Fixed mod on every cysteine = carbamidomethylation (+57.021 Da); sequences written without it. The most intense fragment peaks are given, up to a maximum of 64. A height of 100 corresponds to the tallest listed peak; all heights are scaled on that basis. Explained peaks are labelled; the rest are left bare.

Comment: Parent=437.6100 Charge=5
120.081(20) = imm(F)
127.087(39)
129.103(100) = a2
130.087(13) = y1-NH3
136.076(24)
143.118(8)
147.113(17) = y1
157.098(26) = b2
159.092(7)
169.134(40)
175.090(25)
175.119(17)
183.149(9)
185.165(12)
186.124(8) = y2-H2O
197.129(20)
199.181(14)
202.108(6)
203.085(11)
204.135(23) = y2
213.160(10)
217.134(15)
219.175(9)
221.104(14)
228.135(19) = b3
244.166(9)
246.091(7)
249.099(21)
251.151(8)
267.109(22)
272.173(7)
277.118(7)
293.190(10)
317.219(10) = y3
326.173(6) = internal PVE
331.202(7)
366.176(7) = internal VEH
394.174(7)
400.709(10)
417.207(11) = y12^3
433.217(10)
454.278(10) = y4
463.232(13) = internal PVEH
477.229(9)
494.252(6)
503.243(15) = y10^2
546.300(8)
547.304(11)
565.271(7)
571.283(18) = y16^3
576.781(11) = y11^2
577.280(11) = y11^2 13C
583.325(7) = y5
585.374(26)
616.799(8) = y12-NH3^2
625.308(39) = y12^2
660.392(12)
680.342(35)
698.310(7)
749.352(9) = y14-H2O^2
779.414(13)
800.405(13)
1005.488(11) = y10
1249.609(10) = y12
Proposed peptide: GVAMNPVEHPFGGGNHQ[Deamidated]HIGK
Certainty: fair, 75%
Next best: GVAMNPVEHPFGGGN[Deamidated]HQHIGK, speculative, 15%
The doubt is over which residue is modified.
Precursor neutral mass: 2183.014 Da

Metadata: Species: Homo sapiens. Conditions of this sample: run type: fraction series; strain: HEK293; material: cells; dose: 250 µg peptide; fraction: 06. Protease: trypsin. The method of fragmentation was HCD.